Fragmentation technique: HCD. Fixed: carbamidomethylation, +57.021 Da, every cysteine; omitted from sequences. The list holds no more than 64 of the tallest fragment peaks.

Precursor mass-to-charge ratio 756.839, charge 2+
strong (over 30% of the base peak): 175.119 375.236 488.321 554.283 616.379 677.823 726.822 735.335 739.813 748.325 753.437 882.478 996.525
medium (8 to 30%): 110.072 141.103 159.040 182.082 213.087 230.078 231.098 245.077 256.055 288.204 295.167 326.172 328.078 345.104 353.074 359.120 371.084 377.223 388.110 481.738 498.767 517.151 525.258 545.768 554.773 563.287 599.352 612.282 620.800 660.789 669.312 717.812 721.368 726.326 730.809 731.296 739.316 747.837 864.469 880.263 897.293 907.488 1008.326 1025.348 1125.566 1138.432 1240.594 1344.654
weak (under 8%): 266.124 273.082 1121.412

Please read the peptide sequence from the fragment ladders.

The precursor appears at m/z 756.839 with charge 2+; its neutral mass is 1511.663 Da.

With water plus a proton (19.018) as the starting point, the y ladder from the C-terminus reads:
y1 175.119: +156.101 = R
y2 288.204: +113.085 = L/I
y3 375.236: +87.032 = S
y4 488.321: +113.085 = L/I
y5 616.379: +128.058 = Q
y6 753.437: +137.058 = H
y7 882.478: +129.041 = E
y8 996.525: +114.047 = N
y9 1125.566: +129.041 = E
y10 1240.594: +115.028 = D
Delta (MH+ - last y): 272.08 = a gap, not read here

b series | from N-terminus | start H+ (1.007):
b1 159.040: +158.033 = D with the terminal +43.01
b2 273.082: +114.042 = N
b3 388.110: +115.028 = D
b4 517.151: +129.041 = E
b? 897.293: +380.142 = a gap, not read here
b? 1025.348: +128.055 = Q
b? 1138.432: +113.084 = L/I
How far from the last b ion to MH+ minus water? 356.23 = a gap, not read here

For the matched peptide, [Carbamyl]-DNDENEHQLSLR, the calculated mass is 1511.660 Da. These steps cannot tell L from I.

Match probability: 0.99
Ion assignments:
imm H: 110.07
b1: 159.04
y1: 175.12
ND internal: 230.08
DE internal: 245.08
b2-17: 256.06
HQ internal: 266.12
b2: 273.08
y2: 288.20
NDE internal: 359.12
b3-17: 371.08
y3: 375.24
y6^2: 377.22
b3: 388.11
y4: 488.32
y8^2: 498.77
b4: 517.15
y9-18^2: 554.28
y9-17^2: 554.77
y9^2: 563.29
y5-17: 599.35
y10-17^2: 612.28
y5: 616.38
y10^2: 620.80
y11-17^2: 669.31
y11^2: 677.82
p-18^2: 747.84
p-17^2: 748.33
y6: 753.44
y7-18: 864.47
y7: 882.48
b7: 897.29
y8: 996.53
b8-17: 1008.33
b8: 1025.35
b9-17: 1121.41
y9: 1125.57
b9: 1138.43
y10: 1240.59